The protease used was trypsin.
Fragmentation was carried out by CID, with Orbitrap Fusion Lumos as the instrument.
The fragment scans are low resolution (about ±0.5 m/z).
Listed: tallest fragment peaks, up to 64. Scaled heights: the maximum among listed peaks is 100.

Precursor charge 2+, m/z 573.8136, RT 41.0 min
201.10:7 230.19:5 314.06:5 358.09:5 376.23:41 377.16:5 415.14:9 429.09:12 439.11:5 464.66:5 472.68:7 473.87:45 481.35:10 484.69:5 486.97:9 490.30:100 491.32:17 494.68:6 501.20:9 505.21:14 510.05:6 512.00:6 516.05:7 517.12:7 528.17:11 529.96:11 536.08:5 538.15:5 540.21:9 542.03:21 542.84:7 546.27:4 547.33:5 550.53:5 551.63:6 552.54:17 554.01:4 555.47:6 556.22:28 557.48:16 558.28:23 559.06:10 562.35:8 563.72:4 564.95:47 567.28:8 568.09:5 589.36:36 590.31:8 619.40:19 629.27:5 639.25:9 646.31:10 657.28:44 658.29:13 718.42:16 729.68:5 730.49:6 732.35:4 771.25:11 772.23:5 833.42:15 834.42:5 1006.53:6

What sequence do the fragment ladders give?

Precursor neutral mass is 1145.613 Da (m/z 573.8136, charge state 2+).

y ladder as read from the C-terminus, with water plus a proton (19.018) as the base:
y1 376.23: +357.21 = K(+229.16)
y2 490.30: +114.07 = N
y3 589.36: +99.06 = V
y4 718.42: +129.06 = E
y5 833.42: +115.00 = D
Step from the last y ion to MH+: 313.20 = an unresolved gap

b ladder, read from the N-terminal end, beginning with a proton (1.007):
b2 201.10: +200.09 = a mass that would fit A + E, or L/I + S, or T + V
b3 314.06: +112.96 = L/I
b4 429.09: +115.03 = D
b5 558.28: +129.19 = E
b6 657.28: +99.00 = V
b7 771.25: +113.97 = N
From the last b ion to the whole peptide (MH+ - H2O): 357.36 = K(+229.16)

These steps get as far as (200.09 Da)LDEVNK[TMT6plex], leaving the gaps open. Any L could be I.

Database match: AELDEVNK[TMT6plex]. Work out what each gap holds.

200.09: AE, 200.080 by calculation
The whole peptide comes to 1145.613 Da, against 1145.613 measured.

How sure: confident, 99%
Labelled peaks:
- 490.30: y2
- 564.95: prec-H2O^2+
- 473.87: y6^2+
- 657.28: b6
- 376.23: y1
- 589.36: y3
- 558.28: b5
- 491.32: y2 isotope
- 718.42: y4
- 833.42: y5
- 658.29: b6 isotope
- 429.09: b4
- 771.25: b7
- 540.21: b5-H2O
- 639.25: b6-H2O
- 590.31: y3 isotope
- 201.10: b2
- 629.27: a6
- 834.42: y5 isotope
- 314.06: b3
- 772.23: b7 isotope
- 377.16: y1 isotope